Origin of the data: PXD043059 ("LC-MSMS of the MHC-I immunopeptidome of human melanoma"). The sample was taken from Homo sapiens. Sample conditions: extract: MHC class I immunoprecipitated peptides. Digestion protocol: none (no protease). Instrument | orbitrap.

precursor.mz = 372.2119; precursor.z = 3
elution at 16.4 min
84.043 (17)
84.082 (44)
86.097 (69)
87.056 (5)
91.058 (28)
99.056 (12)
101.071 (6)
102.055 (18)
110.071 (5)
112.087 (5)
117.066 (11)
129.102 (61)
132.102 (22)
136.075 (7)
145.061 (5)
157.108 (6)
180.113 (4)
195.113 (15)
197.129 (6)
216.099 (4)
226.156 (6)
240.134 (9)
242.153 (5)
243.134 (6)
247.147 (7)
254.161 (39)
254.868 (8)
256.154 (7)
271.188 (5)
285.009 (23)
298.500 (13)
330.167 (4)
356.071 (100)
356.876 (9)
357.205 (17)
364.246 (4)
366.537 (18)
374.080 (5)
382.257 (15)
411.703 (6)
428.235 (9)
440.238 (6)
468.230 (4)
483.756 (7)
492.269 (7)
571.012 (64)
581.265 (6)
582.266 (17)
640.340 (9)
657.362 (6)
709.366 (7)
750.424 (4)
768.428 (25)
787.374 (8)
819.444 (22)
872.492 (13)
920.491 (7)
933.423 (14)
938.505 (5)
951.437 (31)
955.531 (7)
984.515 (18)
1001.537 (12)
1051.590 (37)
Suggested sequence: RPKEEKSQL
Certainty: 99%
Modifications: none
Elemental formula: C47H83N15O16
Error: -0.3 ppm
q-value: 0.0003
Taxon: Homo sapiens
Measured neutral mass: 1113.614 Da
Order not fixed by the main ion series: R1-P2
Ions assigned:
84.043 (17) [imm(E-H2O)]
84.082 (44) [imm(K-NH3)]
86.097 (69) [imm(L/I)]
87.056 (5) [unassigned]
91.058 (28) [unassigned]
99.056 (12) [unassigned]
101.071 (6) [imm(Q)]
102.055 (18) [imm(E)]
110.071 (5) [unassigned]
112.087 (5) [imm(R-NH3)]
117.066 (11) [unassigned]
129.102 (61) [unassigned]
132.102 (22) [y1+]
136.075 (7) [unassigned]
145.061 (5) [unassigned]
157.108 (6) [unassigned]
180.113 (4) [unassigned]
195.113 (15) [unassigned]
197.129 (6) [unassigned]
216.099 (4) [unassigned]
226.156 (6) [unassigned]
240.134 (9) [unassigned]
242.153 (5) [unassigned]
243.134 (6) [y2-NH3+]
247.147 (7) [b4-H2O++]
254.161 (39) [b2+]
254.868 (8) [unassigned]
256.154 (7) [b4++]
271.188 (5) [unassigned]
285.009 (23) [unassigned]
298.500 (13) [unassigned]
330.167 (4) [y3-NH3+]
356.071 (100) [unassigned]
356.876 (9) [unassigned]
357.205 (17) [unassigned]
364.246 (4) [b3-H2O+]
366.537 (18) [precursor-NH3+++]
374.080 (5) [unassigned]
382.257 (15) [b3+]
411.703 (6) [unassigned]
428.235 (9) [b7++]
440.238 (6) [unassigned]
468.230 (4) [unassigned]
483.756 (7) [b8-NH3++]
492.269 (7) [b8++]
571.012 (64) [unassigned]
581.265 (6) [unassigned]
582.266 (17) [unassigned]
640.340 (9) [b5+]
657.362 (6) [unassigned]
709.366 (7) [unassigned]
750.424 (4) [b6-H2O+]
768.428 (25) [b6+]
787.374 (8) [unassigned]
819.444 (22) [unassigned]
872.492 (13) [unassigned]
920.491 (7) [unassigned]
933.423 (14) [unassigned]
938.505 (5) [unassigned]
951.437 (31) [unassigned]
955.531 (7) [unassigned]
984.515 (18) [unassigned]
1001.537 (12) [unassigned]
1051.590 (37) [unassigned]